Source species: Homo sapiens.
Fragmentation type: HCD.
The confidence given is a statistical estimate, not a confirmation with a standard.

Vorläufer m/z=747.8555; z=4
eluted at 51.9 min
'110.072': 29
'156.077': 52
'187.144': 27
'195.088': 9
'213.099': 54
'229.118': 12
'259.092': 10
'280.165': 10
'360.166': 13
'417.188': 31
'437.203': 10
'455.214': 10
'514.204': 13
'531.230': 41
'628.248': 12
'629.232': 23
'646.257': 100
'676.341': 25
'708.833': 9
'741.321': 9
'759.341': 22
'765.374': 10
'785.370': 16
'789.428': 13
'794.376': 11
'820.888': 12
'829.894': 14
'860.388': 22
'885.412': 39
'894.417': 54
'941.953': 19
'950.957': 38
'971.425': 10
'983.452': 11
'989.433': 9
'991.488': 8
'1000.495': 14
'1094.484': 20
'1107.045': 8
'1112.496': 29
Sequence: EEITMEHLEPHLQAEIVETIDNGFGH, 0.99
Chemical formula: C130H198N34O45S | Calculated monoisotopic mass: 2987.3971 Da | Protein's organism: Homo sapiens | Observed mass: 2987.393 Da | Order not shown by the fragments: I3-L8, P10-Q13
Annotated peaks: 156.077 [y1 +H], 213.099 [y2 +G], 360.166 [y3 +F], 417.188 [y4 +G], 531.230 [y5 +N], 646.257 [y6 +D], 759.341 [y7 +I], 860.388 [y8 +T], 989.433 [y9 +E], 259.092 [b2 +EE], 983.452 [b8], 1112.496 [b9 +E], 794.376 [b13++], 829.894 [b14++ +A], 894.417 [b15++ +E], 950.957 [b16++ +I], 1000.495 [b17++ +V], 195.088 [y2-H2O], 514.204 [y5-NH3], 628.248 [y6-H2O], 629.232 [y6-NH3], 971.425 [y9-H2O], 455.214 [b4-H2O], 1094.484 [b9-H2O], 785.370 [b13-H2O++], 820.888 [b14-H2O++], 885.412 [b15-H2O++], 941.953 [b16-H2O++], 991.488 [b17-H2O++], 229.118 [internal VE], 676.341 [internal PHLQAE], 110.072 [imm(H)]